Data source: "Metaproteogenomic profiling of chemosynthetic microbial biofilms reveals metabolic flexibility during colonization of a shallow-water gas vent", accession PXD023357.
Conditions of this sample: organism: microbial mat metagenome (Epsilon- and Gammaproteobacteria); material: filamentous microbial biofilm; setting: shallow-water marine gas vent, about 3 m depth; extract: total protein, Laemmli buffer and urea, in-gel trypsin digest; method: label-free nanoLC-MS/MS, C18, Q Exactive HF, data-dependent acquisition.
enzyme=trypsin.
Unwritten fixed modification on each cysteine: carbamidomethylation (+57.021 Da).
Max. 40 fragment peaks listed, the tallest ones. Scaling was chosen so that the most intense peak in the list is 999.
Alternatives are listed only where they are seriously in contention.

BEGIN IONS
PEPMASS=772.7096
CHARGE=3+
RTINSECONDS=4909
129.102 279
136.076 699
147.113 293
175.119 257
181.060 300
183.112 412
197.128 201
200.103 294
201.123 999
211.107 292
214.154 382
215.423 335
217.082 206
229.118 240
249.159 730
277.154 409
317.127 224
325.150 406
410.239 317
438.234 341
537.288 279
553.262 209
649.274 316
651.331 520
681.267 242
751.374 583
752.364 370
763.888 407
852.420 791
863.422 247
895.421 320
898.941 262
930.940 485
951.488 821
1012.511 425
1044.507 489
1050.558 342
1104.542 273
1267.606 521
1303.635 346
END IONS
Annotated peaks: {"y1 +R": 175.119, "y4 +PQH": 537.288, "y5 +N": 651.331, "y15++": 895.421, "y16++ +A": 930.940, "y19++ +GGL": 1044.507, "b2 +EV": 229.118, "y15-CH4SO++": 863.422, "y16-CH4SO++": 898.941, "y19-CH4SO++": 1012.511, "b2-H2O": 211.107, "b4-H2O": 325.150, "b5-H2O": 438.234, "b8-H2O": 751.374, "b8-NH3": 752.364, "a2": 201.123}
Top hit: EVGGLANQLAAHM[Oxidation]DIENPQHR
Posterior probability: 90%
Chemical formula: C96H154N32O33S; Monoisotopic mass: 2315.1077 Da; Precursor error: -0.3 ppm; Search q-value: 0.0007; Observed mass: 2315.107 Da; Stretches of unproven order: E1-V2, G3-L5, N7-E16, P18-H20